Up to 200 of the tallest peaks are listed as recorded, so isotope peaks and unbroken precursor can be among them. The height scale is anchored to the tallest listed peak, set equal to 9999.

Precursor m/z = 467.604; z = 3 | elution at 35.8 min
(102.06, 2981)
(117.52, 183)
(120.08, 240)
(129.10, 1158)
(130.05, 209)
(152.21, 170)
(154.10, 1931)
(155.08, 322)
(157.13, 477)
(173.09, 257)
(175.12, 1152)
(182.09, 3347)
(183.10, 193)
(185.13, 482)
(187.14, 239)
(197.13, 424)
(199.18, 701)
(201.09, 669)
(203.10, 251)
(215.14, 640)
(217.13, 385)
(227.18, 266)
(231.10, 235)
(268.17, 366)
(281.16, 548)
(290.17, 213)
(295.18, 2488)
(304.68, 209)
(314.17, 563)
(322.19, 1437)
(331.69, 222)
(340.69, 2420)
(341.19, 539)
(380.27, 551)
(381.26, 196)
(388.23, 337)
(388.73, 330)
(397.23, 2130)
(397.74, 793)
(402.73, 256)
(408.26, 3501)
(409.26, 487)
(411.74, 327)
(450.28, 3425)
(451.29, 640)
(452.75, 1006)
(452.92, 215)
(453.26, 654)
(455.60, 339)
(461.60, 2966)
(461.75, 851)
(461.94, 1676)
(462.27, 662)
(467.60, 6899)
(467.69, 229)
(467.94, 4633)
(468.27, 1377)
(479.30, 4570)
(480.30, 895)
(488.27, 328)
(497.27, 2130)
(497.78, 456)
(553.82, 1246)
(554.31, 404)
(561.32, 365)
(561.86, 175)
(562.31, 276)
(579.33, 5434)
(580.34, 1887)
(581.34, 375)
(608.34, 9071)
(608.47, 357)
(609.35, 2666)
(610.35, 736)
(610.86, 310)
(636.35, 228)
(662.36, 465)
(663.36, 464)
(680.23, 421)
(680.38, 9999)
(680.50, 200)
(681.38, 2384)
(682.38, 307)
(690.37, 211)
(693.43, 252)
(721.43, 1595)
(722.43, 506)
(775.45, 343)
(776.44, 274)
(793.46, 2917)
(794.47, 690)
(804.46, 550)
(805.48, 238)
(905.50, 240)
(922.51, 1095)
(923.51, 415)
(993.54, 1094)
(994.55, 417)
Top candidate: no confident match

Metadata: Biological source: Desulfofundulus sp. TPOSR. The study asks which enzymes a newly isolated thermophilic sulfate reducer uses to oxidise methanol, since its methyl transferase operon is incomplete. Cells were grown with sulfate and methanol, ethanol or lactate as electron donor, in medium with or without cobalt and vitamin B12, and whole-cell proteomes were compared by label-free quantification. Sample conditions: strain: TPOSR (DSM 110707); genome: GCF_011393055.1; material: cells; treatment: lactate (20 mM) as electron donor; time: mid-exponential phase. Protein cleavage by trypsin. Instrument = Orbitrap Exploris 480; fragmentation = HCD.